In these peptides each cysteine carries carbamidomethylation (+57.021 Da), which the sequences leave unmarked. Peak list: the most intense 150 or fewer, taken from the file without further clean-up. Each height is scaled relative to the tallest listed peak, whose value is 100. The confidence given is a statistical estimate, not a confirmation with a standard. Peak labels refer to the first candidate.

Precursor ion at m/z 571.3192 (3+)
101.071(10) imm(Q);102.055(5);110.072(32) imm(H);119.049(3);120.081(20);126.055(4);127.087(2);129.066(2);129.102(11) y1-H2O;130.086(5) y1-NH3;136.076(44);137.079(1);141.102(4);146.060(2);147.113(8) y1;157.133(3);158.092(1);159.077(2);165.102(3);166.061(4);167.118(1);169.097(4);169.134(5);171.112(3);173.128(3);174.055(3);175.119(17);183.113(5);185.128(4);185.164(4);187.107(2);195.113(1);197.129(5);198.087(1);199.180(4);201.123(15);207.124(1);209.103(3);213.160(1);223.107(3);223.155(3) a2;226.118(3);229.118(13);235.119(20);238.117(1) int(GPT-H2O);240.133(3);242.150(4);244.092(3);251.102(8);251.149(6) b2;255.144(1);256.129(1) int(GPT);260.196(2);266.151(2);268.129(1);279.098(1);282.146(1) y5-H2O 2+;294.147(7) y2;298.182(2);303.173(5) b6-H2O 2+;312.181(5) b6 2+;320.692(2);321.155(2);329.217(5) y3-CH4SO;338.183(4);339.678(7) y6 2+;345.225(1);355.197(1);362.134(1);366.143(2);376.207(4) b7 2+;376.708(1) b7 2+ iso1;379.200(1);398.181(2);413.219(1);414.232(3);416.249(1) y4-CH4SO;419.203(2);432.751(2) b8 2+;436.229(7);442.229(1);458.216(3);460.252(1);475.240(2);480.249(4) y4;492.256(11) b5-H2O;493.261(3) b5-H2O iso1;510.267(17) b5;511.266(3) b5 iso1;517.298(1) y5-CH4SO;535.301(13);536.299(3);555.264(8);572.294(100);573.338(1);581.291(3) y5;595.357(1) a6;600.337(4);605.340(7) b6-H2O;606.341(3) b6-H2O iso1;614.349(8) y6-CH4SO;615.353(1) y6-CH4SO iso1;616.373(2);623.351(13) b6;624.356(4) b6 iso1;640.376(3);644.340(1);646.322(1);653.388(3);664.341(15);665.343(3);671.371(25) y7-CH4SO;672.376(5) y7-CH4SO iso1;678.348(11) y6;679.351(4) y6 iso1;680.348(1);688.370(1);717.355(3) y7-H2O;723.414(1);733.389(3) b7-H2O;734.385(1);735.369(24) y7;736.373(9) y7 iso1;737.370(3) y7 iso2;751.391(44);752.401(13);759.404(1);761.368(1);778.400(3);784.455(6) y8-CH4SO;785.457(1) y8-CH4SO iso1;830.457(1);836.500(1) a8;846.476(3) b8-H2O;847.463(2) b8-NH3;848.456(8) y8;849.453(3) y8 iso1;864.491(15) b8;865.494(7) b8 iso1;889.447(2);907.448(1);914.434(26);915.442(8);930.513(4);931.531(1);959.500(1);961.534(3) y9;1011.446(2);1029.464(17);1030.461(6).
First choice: HLTGTIQLIGPTSVM(+15.99)K
Confidence in the match: confident
Mods: oxidation on M15; Theoretical neutral mass: 1710.9338 Da; Precursor mass error: +1.1 ppm; Matched intensity: 36%; Bonds covered: 11 of 15; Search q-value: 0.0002; Neutral mass: 1710.936 Da

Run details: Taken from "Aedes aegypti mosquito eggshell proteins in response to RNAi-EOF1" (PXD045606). Source species: Aedes aegypti aegypti. Sample conditions: material: eggshell from mature ovarian follicles; extract: 6 M guanidine hydrochloride extraction, gel band; time: 4 days after blood meal. Enzyme: trypsin. Mass spectrometer: Q Exactive Plus.